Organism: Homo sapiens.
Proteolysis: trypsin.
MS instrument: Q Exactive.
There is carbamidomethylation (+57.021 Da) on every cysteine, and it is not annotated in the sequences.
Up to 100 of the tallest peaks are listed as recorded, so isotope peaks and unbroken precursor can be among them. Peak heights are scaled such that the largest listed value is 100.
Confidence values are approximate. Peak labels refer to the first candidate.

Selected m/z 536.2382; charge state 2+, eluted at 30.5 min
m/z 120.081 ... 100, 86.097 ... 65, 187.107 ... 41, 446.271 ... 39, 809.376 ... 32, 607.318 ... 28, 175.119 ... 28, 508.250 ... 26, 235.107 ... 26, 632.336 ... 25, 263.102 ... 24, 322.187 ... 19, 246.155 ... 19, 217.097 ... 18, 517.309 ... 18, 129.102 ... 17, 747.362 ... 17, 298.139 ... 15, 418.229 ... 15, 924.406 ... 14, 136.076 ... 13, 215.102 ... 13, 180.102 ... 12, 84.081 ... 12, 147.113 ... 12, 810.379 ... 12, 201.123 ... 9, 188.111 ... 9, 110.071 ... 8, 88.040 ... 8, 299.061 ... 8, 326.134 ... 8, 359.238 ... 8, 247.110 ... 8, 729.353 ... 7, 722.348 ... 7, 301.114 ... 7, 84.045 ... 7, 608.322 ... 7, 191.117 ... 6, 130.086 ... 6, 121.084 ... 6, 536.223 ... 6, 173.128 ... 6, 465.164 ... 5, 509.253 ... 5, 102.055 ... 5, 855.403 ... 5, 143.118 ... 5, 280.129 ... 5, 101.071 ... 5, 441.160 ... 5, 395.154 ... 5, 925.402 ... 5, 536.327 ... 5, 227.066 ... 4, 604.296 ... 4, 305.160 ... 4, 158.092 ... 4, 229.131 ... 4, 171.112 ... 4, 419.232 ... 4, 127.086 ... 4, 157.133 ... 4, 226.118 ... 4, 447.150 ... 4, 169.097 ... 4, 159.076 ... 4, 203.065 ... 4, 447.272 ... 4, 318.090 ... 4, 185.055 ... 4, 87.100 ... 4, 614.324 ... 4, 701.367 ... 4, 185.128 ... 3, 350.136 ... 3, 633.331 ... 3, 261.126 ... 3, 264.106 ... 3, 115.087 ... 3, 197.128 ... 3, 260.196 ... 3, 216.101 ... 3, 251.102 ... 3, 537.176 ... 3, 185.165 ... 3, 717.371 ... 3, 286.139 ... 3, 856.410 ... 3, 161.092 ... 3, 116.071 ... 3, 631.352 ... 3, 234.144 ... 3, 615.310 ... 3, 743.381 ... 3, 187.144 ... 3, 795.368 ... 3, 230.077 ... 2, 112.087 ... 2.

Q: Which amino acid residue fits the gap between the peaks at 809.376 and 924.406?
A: The step is 115.030; aspartate (D) has residue mass 115.027 and matches it.

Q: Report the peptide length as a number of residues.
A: Number of residues: 9.

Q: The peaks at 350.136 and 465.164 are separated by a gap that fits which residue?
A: Taking the difference yields 115.028, in agreement with aspartate (D), residue mass 115.027.

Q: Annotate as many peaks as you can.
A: 175.119 -> y1 +R, 322.187 -> y2 +F, 508.250 -> y4 +GE, 607.318 -> y5 +V, 722.348 -> y6 +D, 809.376 -> y7 +S, 924.406 -> y8 +D, 263.102 -> b2 +FD, 350.136 -> b3 +S, 465.164 -> b4 +D, 158.092 -> y1-NH3, 305.160 -> y2-NH3, 447.150 -> b4-H2O, 235.107 -> a2, 286.139 -> int(VGE), 318.090 -> int(DSD), 84.045 -> E-H2O immonium, 88.040 -> D immonium, 102.055 -> E immonium, 112.087 -> R-NH3 immonium, 120.081 -> F immonium, 121.084 -> F immonium isotope, 264.106 -> b2 isotope, 509.253 -> y4 isotope, 608.322 -> y5 isotope, 810.379 -> y7 isotope, 925.402 -> y8 isotope

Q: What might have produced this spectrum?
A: {"FDSDVGEFR": "99%"}